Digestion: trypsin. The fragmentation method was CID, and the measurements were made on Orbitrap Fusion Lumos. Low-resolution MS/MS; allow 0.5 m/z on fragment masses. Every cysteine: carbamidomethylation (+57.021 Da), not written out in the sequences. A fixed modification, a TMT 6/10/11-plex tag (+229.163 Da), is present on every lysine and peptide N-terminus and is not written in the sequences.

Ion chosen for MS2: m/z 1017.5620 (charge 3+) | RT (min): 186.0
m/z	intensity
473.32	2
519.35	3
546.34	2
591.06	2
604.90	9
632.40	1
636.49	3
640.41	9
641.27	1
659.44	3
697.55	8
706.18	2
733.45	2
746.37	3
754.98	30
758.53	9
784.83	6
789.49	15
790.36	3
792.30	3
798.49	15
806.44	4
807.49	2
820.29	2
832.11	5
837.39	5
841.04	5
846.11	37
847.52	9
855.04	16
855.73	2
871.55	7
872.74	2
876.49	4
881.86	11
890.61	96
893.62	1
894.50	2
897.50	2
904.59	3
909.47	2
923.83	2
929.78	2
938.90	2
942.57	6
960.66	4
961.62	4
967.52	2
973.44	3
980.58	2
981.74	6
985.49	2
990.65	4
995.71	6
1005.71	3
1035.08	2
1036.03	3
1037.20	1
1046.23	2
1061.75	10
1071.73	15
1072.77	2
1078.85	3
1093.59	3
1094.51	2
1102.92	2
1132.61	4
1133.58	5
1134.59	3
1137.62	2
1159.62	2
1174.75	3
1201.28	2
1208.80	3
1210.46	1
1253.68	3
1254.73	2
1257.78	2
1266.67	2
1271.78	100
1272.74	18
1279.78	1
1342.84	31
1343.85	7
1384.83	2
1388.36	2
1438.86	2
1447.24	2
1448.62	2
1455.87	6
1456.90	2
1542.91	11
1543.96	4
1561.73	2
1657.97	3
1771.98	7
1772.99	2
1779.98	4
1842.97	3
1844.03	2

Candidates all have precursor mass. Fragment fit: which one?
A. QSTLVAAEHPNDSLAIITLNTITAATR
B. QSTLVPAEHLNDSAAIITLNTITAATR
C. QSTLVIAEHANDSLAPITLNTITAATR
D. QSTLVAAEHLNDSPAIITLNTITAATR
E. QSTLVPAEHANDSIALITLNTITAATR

C. The b and y ions that match come to 24 for A, 22 for B, 42 for C, 30 for D and 25 for E.

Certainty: confident, 98%
What each peak is: y5 519.35, b3 546.34, b9^2+ 604.90, y12^2+ 636.49, b10^2+ 640.41, b4 659.44, b11^2+ 697.55, y7 733.45, b12^2+ 754.98, b5 758.53, b13-18^2+ 789.49, b13^2+ or y23^3+ 798.49, b14-18^2+ 846.11, y8 847.52, b14^2+ 855.04, b6 871.55, b6 isotope 872.74, b15-18^2+ or b15-17^2+ 881.86, b15^2+ 890.61, y9 960.66, y19^2+ 990.65, b17^2+ 995.71, y10 1061.75, b8 1071.73, b8 isotope 1072.77, b20^2+ 1159.62, y11 1174.75, b9 1208.80, b22-18^2+ 1257.78, b22^2+ 1266.67, y12 1271.78, y12 isotope 1272.74, b10 1279.78, y13 1342.84, y14 1455.87, y14 isotope 1456.90, y15 1542.91, y15 isotope 1543.96, y16 1657.97, y17 1771.98, y17 isotope 1772.99, b15 1779.98, y18 1842.97, y18 isotope 1844.03